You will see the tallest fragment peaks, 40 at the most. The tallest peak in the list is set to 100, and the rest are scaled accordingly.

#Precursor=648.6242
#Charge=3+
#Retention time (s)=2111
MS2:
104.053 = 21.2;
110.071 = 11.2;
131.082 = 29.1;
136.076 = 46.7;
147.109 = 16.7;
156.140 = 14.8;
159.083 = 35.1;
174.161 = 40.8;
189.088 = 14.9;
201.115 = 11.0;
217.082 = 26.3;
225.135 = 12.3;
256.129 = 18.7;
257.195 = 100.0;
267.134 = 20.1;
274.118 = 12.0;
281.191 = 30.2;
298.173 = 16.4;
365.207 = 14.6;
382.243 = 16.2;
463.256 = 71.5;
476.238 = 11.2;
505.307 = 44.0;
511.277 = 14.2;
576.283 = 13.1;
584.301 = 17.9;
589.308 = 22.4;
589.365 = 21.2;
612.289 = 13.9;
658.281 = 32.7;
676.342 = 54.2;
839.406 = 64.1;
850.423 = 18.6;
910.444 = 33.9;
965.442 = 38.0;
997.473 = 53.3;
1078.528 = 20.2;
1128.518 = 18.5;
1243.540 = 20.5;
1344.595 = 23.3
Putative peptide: GTPASWTDMSAYSGHTFK, 99%
Modifications: none
Elemental formula: C86H122N22O28S
Precursor mass error: -0.6 ppm
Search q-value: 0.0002
Order taken from the database: G1-P3, A4-W6, G14-K18
Matched peaks: {"y7": 839.41, "y6": 676.34, "y9": 997.47, "imm. Y": 136.08, "y8": 910.44, "int. PASWTD": 658.28, "a2": 131.08, "y12": 1344.60, "y5": 589.31, "imm. M": 104.05, "y11": 1243.54, "b3": 256.13, "y10": 1128.52, "imm. H": 110.07}

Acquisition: Protease: trypsin.